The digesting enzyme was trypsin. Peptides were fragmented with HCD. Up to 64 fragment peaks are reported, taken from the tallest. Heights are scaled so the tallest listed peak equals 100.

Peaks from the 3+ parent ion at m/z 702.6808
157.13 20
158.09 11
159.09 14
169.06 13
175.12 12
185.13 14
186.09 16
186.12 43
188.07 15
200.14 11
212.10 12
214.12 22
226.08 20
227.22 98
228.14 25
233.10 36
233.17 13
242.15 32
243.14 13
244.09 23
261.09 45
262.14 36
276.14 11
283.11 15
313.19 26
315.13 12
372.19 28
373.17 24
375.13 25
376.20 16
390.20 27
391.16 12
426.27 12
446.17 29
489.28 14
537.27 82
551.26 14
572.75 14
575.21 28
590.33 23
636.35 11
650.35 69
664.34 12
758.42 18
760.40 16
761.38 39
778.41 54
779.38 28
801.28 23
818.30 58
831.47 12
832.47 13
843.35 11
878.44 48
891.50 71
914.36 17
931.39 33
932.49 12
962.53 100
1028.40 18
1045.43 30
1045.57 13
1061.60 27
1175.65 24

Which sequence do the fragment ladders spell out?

Given a precursor m/z of 702.6808 and a charge of 3+, the neutral mass equals 2105.021 Da.

Here is the y series, read from the C-terminus and starting from water plus a proton (19.018):
y2 262.14: +243.12 = perhaps D + K, or R + S (order unknown)
y3 390.20: +128.06 = Q
y4 537.27: +147.07 = F
y5 650.35: +113.08 = L/I
y6 778.41: +128.06 = Q
y7 891.50: +113.09 = L/I
y8 962.53: +71.03 = A
y9 1061.60: +99.07 = V
y10 1175.65: +114.05 = N
Remaining mass between the last y ion and MH+: 930.38 = a stretch of undetermined residues

Starting from a proton (1.007), the b series reads from the N-terminus:
b2 261.09: +260.08 = perhaps E + M (order unknown)
b3 375.13: +114.04 = N
b4 446.17: +71.04 = A
b5 575.21: +129.04 = E
b7 818.30: +243.09 = perhaps D + Q, or E + N, or G + W (order unknown)
b8 931.39: +113.09 = L/I
b9 1045.43: +114.04 = N

What the steps support is [gap 260.08]NAE[gap 243.09]LNVALQLFQ[gap 243.12]; they leave the rest open. Any L could be I.

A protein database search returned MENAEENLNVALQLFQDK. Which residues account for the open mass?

260.08: ME, 260.083 by calculation
243.09: EN, 243.086 by calculation
243.12: DK, 243.122 by calculation
The whole peptide comes to 2105.010 Da, against 2105.021 measured.

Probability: 0.99
What each peak is:
- int(AL-CO), 157.13
- int(NA-CO), 158.09
- int(AL), 185.13
- int(NA), 186.09
- int(NV-CO), 186.12
- int(NL-CO), 200.14
- int(NV), 214.12
- int(EN-H2O), 226.08
- int(NL), 228.14
- a2, 233.10
- int(LQ), 242.15
- int(EN), 244.09
- b2, 261.09
- y2, 262.14
- int(FQ), 276.14
- int(ALQ), 313.19
- int(ENA), 315.13
- y3-H2O, 372.19
- y3-NH3, 373.17
- b3, 375.13
- y3, 390.20
- int(FQD), 391.16
- int(ALQL), 426.27
- b4, 446.17
- y4, 537.27
- b5, 575.21
- y11-NH3^2+, 636.35
- y5, 650.35
- y6-H2O, 760.40
- y6-NH3, 761.38
- y6, 778.41
- b7-NH3, 801.28
- b7, 818.30
- y7, 891.50
- b8-NH3, 914.36
- b8, 931.39
- y8, 962.53
- b9-NH3, 1028.40
- b9, 1045.43
- y9, 1061.60
- y10, 1175.65